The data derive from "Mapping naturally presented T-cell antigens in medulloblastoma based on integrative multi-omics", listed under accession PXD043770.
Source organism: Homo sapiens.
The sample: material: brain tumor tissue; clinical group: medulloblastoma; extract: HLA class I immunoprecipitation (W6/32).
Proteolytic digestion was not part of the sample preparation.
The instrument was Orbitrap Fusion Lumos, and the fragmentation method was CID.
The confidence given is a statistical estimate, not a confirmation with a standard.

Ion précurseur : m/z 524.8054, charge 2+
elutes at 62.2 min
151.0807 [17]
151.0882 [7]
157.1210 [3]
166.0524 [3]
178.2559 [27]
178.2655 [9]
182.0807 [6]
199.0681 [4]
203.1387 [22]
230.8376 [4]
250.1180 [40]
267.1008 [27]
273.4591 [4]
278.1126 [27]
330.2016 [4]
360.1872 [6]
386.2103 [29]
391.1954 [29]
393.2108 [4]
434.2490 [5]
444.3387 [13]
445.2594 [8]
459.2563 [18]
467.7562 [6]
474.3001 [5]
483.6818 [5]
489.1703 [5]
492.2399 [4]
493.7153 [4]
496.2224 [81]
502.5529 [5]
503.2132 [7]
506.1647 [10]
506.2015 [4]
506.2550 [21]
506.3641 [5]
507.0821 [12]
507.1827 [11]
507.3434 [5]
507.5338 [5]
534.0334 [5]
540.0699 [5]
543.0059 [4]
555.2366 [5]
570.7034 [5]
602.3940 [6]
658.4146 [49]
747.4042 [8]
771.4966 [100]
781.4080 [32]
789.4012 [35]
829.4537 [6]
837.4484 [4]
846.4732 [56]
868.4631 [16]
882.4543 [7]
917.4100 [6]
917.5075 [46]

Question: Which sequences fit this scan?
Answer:
1) NYIEKVVAI: 99%

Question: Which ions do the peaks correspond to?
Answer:
203.1387: y2 +AI
658.4146: y6
771.4966: y7 +I
278.1126: b2 +NY
391.1954: b3 +I
747.4042: b6 +EKV
846.4732: b7 +V
917.5075: b8 +A
459.2563: b8 2+
503.2132: b4-NH3
829.4537: b7-NH3
250.1180: a2

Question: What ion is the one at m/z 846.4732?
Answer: m/z 846.4732 is b7: the first 7 residues (NYIEKVV), charge 1+.